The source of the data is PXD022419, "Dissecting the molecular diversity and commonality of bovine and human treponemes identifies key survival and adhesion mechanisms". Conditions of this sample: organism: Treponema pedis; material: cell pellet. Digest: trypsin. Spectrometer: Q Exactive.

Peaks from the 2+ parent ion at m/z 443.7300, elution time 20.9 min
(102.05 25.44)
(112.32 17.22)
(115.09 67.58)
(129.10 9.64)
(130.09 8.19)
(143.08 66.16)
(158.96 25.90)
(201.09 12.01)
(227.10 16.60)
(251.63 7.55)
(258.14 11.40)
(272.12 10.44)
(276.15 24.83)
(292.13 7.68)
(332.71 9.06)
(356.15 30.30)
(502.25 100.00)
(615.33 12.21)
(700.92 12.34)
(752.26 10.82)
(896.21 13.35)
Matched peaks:
276.15 → y2
502.25 → y4
251.63 → y4++
615.33 → y5
143.08 → b2
272.12 → b3
129.10 → y1-H2O
130.09 → y1-NH3
258.14 → y2-H2O
115.09 → a2
201.09 → int. AE
227.10 → int. PE
356.15 → int. PEE
102.05 → imm(E)
Likeliest peptide: AAEIPEEK - confident, 99%
Modifications: none; Chemical formula: C38H63N9O15; Intensity explained: 81%; Bonds covered: 4 of 7; Neutral mass: 885.445 Da